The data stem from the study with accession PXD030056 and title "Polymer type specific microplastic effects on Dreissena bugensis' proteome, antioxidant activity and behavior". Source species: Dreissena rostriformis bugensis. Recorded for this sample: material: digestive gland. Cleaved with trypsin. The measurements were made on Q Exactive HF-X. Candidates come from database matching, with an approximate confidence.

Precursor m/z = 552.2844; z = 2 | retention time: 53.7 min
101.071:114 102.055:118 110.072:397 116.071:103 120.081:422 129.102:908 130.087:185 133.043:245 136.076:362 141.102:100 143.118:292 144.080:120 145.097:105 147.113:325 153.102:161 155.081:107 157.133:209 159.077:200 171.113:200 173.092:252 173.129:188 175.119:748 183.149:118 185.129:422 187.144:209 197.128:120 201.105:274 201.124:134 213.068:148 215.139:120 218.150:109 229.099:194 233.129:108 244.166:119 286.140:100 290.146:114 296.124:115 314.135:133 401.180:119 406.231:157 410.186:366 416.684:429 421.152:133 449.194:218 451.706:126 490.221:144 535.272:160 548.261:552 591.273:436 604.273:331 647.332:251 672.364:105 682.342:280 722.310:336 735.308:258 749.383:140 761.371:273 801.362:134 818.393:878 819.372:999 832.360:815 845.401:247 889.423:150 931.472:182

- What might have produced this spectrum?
  ATIGNVVNC[Carbamidomethyl]R
Estimated confidence: high, 99%

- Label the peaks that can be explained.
  133.043 = imm C(cam), 145.097 = a2, 155.081 = b2-H2O, 173.092 = b2, 175.119 = y1, 449.194 = y3, 548.261 = y4, 647.332 = y5, 761.371 = y6, 801.362 = y7-NH3, 818.393 = y7, 931.472 = y8

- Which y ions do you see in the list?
  y1, y3, y4, y5, y6, y7 and y8.

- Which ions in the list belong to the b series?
  b2.

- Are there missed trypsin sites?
  No site was missed.

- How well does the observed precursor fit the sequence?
  The error is -1.0 ppm relative to the theoretical m/z of 552.2849.